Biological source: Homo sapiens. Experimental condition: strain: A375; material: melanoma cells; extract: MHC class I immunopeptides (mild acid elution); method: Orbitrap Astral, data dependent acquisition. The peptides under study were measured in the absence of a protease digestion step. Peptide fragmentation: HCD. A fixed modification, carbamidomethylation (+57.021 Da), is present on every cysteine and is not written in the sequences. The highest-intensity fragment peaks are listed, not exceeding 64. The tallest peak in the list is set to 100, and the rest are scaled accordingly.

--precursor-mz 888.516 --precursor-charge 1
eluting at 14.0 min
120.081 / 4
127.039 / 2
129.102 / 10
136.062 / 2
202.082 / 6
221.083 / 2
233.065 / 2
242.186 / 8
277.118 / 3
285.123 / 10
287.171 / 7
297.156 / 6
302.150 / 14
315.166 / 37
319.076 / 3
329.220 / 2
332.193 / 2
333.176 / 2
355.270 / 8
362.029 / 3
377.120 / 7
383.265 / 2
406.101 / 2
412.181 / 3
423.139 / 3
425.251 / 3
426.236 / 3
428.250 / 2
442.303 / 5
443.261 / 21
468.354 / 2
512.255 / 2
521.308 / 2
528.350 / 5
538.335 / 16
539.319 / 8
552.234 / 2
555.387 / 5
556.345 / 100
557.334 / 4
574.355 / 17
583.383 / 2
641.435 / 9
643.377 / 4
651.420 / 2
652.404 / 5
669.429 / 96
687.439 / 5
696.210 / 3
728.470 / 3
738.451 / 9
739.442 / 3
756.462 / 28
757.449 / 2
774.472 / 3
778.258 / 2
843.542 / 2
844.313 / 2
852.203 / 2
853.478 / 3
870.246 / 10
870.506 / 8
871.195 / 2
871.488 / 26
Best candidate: NSLKIISN
Confidence: 99%
Also possible: none
Elemental formula: C38H69N11O13 | Calculated mass: 887.5076 Da | Backbone bonds with an ion: 7 of 7 | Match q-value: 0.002 | Source protein: Glyceraldehyde-3-phosphate dehydrogenase (GAPDH, P04406) | Residues: 142-149 | Organism: Homo sapiens
Fragment matches:
- y3, 333.176
- y5, 574.355
- y6, 687.439
- y7, 774.472
- b2, 202.082
- b3, 315.166
- b4, 443.261
- b5, 556.345
- b6, 669.429
- b7, 756.462
- y4-H2O, 428.250
- y5-NH3, 557.334
- y7-NH3, 757.449
- b4-H2O, 425.251
- b4-NH3, 426.236
- b5-H2O, 538.335
- b5-NH3, 539.319
- b6-H2O, 651.420
- b6-NH3, 652.404
- b7-H2O, 738.451
- a3, 287.171
- a5, 528.350
- a6, 641.435
- a7, 728.470
- prec-H2O, 870.506
- prec-NH3, 871.488
- int(LK), 242.186
- int(SLK), 329.220
- int(LKI), 355.270
- int(SLKI), 442.303
- int(LKII), 468.354
- b7-H2O M+1, 739.442